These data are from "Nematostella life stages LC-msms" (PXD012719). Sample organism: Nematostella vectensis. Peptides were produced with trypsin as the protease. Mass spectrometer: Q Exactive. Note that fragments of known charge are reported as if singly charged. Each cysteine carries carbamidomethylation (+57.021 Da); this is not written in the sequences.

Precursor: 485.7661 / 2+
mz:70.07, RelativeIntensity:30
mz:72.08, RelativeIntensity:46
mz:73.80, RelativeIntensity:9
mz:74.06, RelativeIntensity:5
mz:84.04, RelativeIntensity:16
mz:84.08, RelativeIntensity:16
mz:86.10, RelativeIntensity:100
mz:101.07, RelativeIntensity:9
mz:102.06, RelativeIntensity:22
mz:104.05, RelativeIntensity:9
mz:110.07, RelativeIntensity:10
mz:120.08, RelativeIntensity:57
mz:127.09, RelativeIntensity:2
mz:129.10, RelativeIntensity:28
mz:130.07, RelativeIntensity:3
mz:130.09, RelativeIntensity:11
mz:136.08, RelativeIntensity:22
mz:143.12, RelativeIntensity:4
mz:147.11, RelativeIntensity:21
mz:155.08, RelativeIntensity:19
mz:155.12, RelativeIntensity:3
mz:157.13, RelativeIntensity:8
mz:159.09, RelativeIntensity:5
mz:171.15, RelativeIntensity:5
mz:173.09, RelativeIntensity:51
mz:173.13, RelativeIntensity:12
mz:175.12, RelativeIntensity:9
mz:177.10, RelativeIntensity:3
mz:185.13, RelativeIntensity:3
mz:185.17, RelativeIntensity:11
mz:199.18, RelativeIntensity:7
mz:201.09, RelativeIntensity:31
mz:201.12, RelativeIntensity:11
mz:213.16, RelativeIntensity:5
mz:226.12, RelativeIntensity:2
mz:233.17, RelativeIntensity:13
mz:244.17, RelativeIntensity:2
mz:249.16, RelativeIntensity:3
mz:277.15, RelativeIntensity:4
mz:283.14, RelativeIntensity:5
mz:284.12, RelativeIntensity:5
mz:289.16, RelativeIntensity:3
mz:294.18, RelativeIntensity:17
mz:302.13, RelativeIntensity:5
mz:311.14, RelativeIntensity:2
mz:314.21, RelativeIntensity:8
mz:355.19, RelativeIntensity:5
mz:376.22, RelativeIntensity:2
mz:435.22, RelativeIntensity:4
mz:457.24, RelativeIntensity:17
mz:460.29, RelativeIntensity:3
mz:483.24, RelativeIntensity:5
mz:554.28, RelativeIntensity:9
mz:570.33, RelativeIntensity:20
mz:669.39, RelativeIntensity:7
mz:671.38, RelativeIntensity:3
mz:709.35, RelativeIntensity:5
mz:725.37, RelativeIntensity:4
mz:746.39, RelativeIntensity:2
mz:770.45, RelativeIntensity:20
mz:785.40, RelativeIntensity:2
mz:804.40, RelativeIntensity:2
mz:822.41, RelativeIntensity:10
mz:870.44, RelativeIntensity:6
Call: AETVLYFK - 99%
Formula: C47H71N9O13 | Intensity explained: 72% | Bonds covered: 6 of 7 | Organism: Nematostella vectensis | Residues the ladder does not order: A1-E2
Peak annotations:
V immonium 72.08
T immonium 74.06
E-H2O immonium 84.04
K-NH3 immonium 84.08
L/I immonium 86.10
E immonium 102.06
F immonium 120.08
y1-H2O 129.10
y1-NH3 130.09
Y immonium 136.08
y1 147.11
a2 173.09
TV-CO internal 173.13
VL-CO internal 185.17
b2 201.09
TV internal 201.12
VL internal 213.16
y2-NH3 277.15
YF-CO internal 283.14
b3-H2O 284.12
y2 294.18
b3 302.13
YF internal 311.14
TVL internal 314.21
VLY internal 376.22
y3 457.24
y4 570.33
y5 669.39
y6 770.45